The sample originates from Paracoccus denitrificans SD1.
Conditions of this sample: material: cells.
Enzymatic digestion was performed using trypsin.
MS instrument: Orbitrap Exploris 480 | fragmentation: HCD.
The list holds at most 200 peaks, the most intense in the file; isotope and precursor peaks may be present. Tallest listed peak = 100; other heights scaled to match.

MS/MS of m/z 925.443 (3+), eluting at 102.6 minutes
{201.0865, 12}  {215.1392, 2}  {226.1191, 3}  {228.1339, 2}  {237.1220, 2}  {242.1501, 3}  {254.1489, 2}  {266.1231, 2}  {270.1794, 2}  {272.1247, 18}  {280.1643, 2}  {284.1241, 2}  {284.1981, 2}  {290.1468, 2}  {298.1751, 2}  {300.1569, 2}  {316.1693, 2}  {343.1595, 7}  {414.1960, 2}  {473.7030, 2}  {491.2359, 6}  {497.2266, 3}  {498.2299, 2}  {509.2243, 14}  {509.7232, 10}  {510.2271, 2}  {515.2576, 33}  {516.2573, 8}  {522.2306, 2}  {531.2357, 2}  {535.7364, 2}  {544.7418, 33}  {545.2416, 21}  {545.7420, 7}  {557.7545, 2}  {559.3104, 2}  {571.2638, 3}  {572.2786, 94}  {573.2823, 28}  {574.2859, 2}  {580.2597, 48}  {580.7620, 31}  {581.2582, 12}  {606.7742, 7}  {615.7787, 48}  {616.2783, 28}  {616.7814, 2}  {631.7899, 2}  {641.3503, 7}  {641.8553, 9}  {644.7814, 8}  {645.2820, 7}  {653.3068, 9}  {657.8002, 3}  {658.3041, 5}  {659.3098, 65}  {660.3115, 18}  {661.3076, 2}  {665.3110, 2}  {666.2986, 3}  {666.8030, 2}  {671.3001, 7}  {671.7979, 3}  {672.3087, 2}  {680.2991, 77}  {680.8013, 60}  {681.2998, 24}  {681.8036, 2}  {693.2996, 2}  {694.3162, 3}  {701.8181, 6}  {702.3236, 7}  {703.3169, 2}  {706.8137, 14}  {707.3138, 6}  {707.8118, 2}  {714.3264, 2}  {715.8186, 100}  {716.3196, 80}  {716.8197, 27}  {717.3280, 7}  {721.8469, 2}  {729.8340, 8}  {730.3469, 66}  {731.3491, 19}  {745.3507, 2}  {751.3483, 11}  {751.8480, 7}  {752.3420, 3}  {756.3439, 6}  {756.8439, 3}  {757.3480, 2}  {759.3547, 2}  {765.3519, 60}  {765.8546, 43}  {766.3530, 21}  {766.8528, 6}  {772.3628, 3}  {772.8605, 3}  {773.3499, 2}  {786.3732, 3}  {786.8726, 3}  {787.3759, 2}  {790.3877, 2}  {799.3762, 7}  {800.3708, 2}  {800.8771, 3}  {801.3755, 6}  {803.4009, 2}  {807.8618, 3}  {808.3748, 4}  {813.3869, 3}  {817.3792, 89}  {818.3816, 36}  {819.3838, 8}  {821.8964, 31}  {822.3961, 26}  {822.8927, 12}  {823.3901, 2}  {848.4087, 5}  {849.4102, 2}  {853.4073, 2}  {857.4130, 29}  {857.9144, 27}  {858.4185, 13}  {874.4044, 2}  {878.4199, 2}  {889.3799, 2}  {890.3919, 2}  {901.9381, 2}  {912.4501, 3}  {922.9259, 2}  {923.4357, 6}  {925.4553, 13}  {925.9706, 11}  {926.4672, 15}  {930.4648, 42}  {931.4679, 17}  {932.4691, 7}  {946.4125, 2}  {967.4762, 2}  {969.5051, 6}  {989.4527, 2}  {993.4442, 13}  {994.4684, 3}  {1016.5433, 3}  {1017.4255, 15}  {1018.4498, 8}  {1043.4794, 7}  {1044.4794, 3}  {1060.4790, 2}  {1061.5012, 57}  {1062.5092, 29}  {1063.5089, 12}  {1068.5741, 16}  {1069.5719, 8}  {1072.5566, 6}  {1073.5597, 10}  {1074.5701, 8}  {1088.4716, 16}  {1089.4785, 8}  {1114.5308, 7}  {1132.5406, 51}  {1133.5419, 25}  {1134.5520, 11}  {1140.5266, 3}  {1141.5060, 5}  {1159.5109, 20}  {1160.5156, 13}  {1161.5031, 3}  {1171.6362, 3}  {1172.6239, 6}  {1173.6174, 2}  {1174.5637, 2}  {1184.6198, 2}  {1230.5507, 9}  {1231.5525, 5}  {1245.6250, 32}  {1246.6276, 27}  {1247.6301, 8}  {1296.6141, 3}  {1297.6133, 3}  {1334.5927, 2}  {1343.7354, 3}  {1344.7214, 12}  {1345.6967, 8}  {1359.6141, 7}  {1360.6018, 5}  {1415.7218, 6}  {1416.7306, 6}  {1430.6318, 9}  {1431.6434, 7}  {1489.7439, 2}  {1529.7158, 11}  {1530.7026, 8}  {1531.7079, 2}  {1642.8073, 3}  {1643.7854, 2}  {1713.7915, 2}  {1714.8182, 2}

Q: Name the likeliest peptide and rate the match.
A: AGHPQPDADGAAAAEAVIAMLSASGPQDR (secure)

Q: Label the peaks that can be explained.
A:
* 201.0865 = int. AE
* 226.1191 = int. PQ
* 266.1231 = b(3)
* 272.1247 = int. AAE
* 284.1241 = int. PDA
* 284.1981 = int. AVI
* 290.1468 = y(2)
* 300.1569 = int. EAV
* 316.1693 = int. IAM
* 343.1595 = b(7)-H2O++
* 473.7030 = b(10)++
* 491.2359 = b(5)
* 509.2243 = b(11)++
* 509.7232 = b(11)++ isotope
* 510.2271 = b(11)++ 2nd isotope
* 515.2576 = y(4)
* 516.2573 = y(4) isotope
* 535.7364 = b(12)-H2O++
* 544.7418 = b(12)++
* 545.2416 = b(12)++ isotope
* 545.7420 = b(12)++ 2nd isotope
* 571.2638 = b(6)-NH3
* 572.2786 = y(5)
* 573.2823 = y(5) isotope
* 574.2859 = y(5) 2nd isotope
* 580.2597 = b(13)++
* 580.7620 = b(13)++ isotope
* 581.2582 = b(13)++ 2nd isotope
* 606.7742 = b(14)-H2O++
* 615.7787 = b(14)++
* 616.2783 = b(14)++ isotope
* 616.7814 = b(14)++ 2nd isotope
* 659.3098 = y(6)
* 660.3115 = y(6) isotope
* 671.3001 = b(15)-H2O++
* 671.7979 = b(15)-H2O++ isotope
* 680.2991 = b(15)++
* 680.8013 = b(15)++ isotope
* 681.2998 = b(15)++ 2nd isotope
* 681.8036 = b(15)++ 3rd isotope
* 703.3169 = b(7)
* 706.8137 = b(16)-H2O++
* 707.3138 = b(16)-H2O++ isotope
* 707.8118 = b(16)-H2O++ 2nd isotope
* 715.8186 = b(16)++
* 716.3196 = b(16)++ isotope
* 716.8197 = b(16)++ 2nd isotope
* 717.3280 = b(16)++ 3rd isotope
* 730.3469 = y(7)
* 731.3491 = y(7) isotope
* 756.3439 = b(8)-H2O
* 757.3480 = b(8)-H2O isotope
* 765.3519 = b(17)++
* 765.8546 = b(17)++ isotope
* 766.3530 = b(17)++ 2nd isotope
* 766.8528 = b(17)++ 3rd isotope
* 799.3762 = y(8)-H2O
* 813.3869 = b(18)-NH3++
* 817.3792 = y(8)
* 818.3816 = y(8) isotope
* 819.3838 = y(8) 2nd isotope
* 821.8964 = b(18)++
* 822.3961 = b(18)++ isotope
* 822.8927 = b(18)++ 2nd isotope
* 823.3901 = b(18)++ 3rd isotope
* 848.4087 = b(19)-H2O++
* 857.4130 = b(19)++
* 857.9144 = b(19)++ isotope
* 858.4185 = b(19)++ 2nd isotope
* 889.3799 = b(9)
* 912.4501 = y(9)-H2O
* 922.9259 = b(20)++
* 930.4648 = y(9)
* 931.4679 = y(9) isotope
* 932.4691 = y(9) 2nd isotope
* 1060.4790 = a(12)
* 1061.5012 = y(10)
* 1062.5092 = y(10) isotope
* 1063.5089 = y(10) 2nd isotope
* 1088.4716 = b(12)
* 1089.4785 = b(12) isotope
* 1114.5308 = y(11)-H2O
* 1132.5406 = y(11)
* 1133.5419 = y(11) isotope
* 1134.5520 = y(11) 2nd isotope
* 1141.5060 = b(13)-H2O
* 1159.5109 = b(13)
* 1160.5156 = b(13) isotope
* 1230.5507 = b(14)
* 1231.5525 = b(14) isotope
* 1245.6250 = y(12)
* 1246.6276 = y(12) isotope
* 1247.6301 = y(12) 2nd isotope
* 1415.7218 = y(14)
* 1416.7306 = y(14) isotope
* 1430.6318 = b(16)
* 1431.6434 = b(16) isotope

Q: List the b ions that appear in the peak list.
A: b3, b5, b7, b9, b10, b11, b12, b13, b14, b15, b16, b17, b18, b19 and b20.

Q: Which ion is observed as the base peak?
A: m/z 715.8186 corresponds to b(16)++, i.e. the first 16 residues (AGHPQPDADGAAAAEA), charge 2+.